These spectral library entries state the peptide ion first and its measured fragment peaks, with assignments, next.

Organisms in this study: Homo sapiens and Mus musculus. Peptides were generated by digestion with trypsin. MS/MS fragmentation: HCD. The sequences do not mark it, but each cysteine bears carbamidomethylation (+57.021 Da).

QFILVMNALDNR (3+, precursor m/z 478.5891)
110.0715 5
115.0867 5
120.0805 36 immonium F
126.3057 5
129.1021 12
130.0655 7
130.0865 8
141.0655 6
147.1125 8
157.1331 8 internal-AL-CO
158.0925 13 y1-NH3+
159.0913 9
173.1288 9
175.1193 16 y1+
185.1284 5 internal-AL
185.1640 8 internal-LV-CO
186.0882 11 internal-NA
187.1437 6
198.0889 5
201.1235 10
203.1225 6 internal-VM-CO
213.1586 6 internal-LV
215.4027 5
227.1749 5 internal-IL
228.1337 5
229.1216 5
231.1137 14 internal-VM
233.1627 6 internal-FI-CO
246.0906 14 internal-MN
248.1390 9 a2+
255.1125 6
258.1238 6 b2-H2O+
261.1589 8 internal-FI
262.1394 5
272.1034 11
272.1357 13 y2-NH3+
276.1350 22 b2+
289.1617 100 y2+
341.2169 6
371.2065 15 b3-H2O+
372.1894 21 b3-NH3+
374.2425 9 internal-FIL
385.1927 8
387.1619 7 y3-NH3+
389.2171 41 b3+
404.1881 92 y3+
484.2882 18 b4-H2O+
485.2784 13 b4-NH3+
486.2718 5
488.2858 8
502.3055 22 b4+
517.2723 62 y4+
573.3873 4
583.3544 13 b5-H2O+
588.3046 43 y5+
592.3165 6
601.3694 22 b5+
609.3249 6
685.3253 14 y6-NH3+
686.3201 7
702.3522 63 y6+
806.4346 6
816.3672 18 y7-NH3+
833.4023 13 y7+
Confidence: almost certain

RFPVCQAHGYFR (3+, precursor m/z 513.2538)
110.0711 100 immonium H
112.0868 12 immonium R-NH3
120.0809 23 immonium F
129.1021 62
130.0861 43
133.0428 45 immonium C(cam)
136.0758 19 immonium Y
145.0967 15
147.1128 53
169.1338 10 internal-PV-CO
175.1187 39 y1+
178.0648 8
189.1053 19
197.1285 9 internal-PV
201.1203 14 b3++
221.1038 10
249.0977 13
258.1459 12
272.1710 13
304.1772 27 b2+
305.1629 9 y2-NH3+
330.6687 18 b5++
338.1824 14
340.1696 70 y5++
427.7392 15
472.3029 13 a4+
484.7437 13
485.2493 17 y3+
498.7454 12 b8++
500.2973 64 b4+
507.5728 38 prec-NH3+++
507.9162 29
542.2709 98 y4+
564.3017 14
568.3478 27
568.8415 8
569.3214 11
582.3436 31
595.2975 8
617.7726 9
617.8890 48
618.3772 16
631.8774 35
632.3713 19
660.3284 25 b5+
677.3640 11
679.3304 88 y5+
680.3422 16
682.4056 35
682.8983 20
696.4034 69
704.9052 11
705.4091 16
750.3670 37 y6+
751.3798 11
757.4215 9
760.3821 12
788.3893 41 b6+
807.4273 18
831.4269 38 a7+
859.4228 51 b7+
878.4282 16 y7+
951.3961 9
1038.4545 12 y8+
Confidence: almost certain